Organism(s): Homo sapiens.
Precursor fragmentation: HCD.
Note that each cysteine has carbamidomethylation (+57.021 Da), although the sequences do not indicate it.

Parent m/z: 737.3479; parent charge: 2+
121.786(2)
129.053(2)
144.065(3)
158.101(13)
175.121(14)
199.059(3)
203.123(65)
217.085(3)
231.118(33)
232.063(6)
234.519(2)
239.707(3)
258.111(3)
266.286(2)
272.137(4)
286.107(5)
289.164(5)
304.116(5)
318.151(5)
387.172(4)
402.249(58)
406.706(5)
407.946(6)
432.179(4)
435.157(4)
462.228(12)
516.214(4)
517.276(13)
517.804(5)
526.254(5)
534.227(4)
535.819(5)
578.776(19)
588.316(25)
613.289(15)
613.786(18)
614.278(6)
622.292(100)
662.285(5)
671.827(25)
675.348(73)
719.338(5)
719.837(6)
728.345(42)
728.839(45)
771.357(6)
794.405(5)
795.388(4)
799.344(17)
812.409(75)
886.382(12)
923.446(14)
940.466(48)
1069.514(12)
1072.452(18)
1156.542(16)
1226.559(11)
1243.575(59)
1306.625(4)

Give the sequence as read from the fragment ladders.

With m/z 737.3479 and charge 2+, the precursor has a neutral mass of 1472.681 Da.

y ladder, starting at 19.018 for water plus a proton, read from the C-terminus:
y1 175.121: +156.103 = R
y2 289.164: +114.043 = N
y3 402.249: +113.085 = L/I
y4 517.276: +115.027 = D
y5 588.316: +71.040 = A
y6 675.348: +87.032 = S
y7 812.409: +137.061 = H
y8 940.466: +128.057 = Q
y9 1069.514: +129.048 = E
y10 1156.542: +87.028 = S
y11 1243.575: +87.033 = S
Spacing between the final y ion and MH+: 230.11 = a gap consistent with M + V

b fragments, read from the N-terminus, starting with one proton (1.007):
b2 231.118: +230.111 = a gap consistent with M + V
b3 318.151: +87.033 = S
b5 534.227: +216.076 = a gap consistent with D + T, or E + S
b6 662.285: +128.058 = Q
b7 799.344: +137.059 = H
b8 886.382: +87.038 = S
b 1072.452: +186.070 = a gap consistent with W, or A + D, or E + G
Remainder from the last b ion to MH+ minus water: 383.23 = a stretch of undetermined residues

Combined: <230.111>SSEQHSADLNR. These steps give only the mass of each gap. Read L as L or I.

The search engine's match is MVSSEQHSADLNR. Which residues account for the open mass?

The gap of 230.111 is MV, calculated 230.109.
Whole peptide: calculated 1472.668 Da, measured 1472.681.

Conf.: very high, 99%
Ion assignments: 175.12 -> y1, 203.12 -> a2, 217.09 -> internal SE, 231.12 -> b2, 258.11 -> internal EQ, 272.14 -> y2-NH3, 286.11 -> internal SSE-H2O, 289.16 -> y2, 304.12 -> internal SSE, 318.15 -> b3, 387.17 -> b4-H2O, 402.25 -> y3, 406.71 -> y7^2, 432.18 -> internal SSEQ, 462.23 -> y8-NH3^2, 516.21 -> b5-H2O, 517.28 -> y4, 526.25 -> y9-H2O^2, 534.23 -> b5, 578.78 -> y10^2, 588.32 -> y5, 613.29 -> y11-H2O^2, 613.79 -> y11-H2O^2+i, 622.29 -> y11^2, 662.29 -> b6, 671.83 -> y12^2, 675.35 -> y6, 728.35 -> precursor-H2O^2, 728.84 -> precursor-NH3^2, 771.36 -> a7, 794.41 -> y7-H2O, 795.39 -> y7-NH3, 799.34 -> b7, 812.41 -> y7, 886.38 -> b8, 923.45 -> y8-NH3, 940.47 -> y8, 1069.51 -> y9, 1072.45 -> b10, 1156.54 -> y10, 1226.56 -> y11-NH3, 1243.58 -> y11